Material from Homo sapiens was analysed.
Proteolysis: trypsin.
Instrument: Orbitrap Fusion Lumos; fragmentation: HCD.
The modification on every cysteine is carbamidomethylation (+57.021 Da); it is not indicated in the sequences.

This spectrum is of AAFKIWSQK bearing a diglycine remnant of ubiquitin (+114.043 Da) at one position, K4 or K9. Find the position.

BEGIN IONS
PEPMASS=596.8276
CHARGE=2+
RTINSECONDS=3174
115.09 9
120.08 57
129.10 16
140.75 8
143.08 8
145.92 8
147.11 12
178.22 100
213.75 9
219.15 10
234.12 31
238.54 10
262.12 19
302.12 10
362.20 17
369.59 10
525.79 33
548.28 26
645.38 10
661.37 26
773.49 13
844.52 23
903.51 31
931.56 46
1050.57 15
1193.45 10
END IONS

K4 is the site: AAFK(gg)IWSQK. The modification must be on K4, not on K9, to fit y3 at 362.20, y4 at 548.28 and y5 at 661.37.

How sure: 0.99
Explained peaks: a2 115.09; immonium F 120.08; y1-H2O 129.10; b2 143.08; y1 147.11; y3 362.20; y7^2 525.79; y4 548.28; b5 645.38; y5 661.37; y6 903.51; y7 1050.57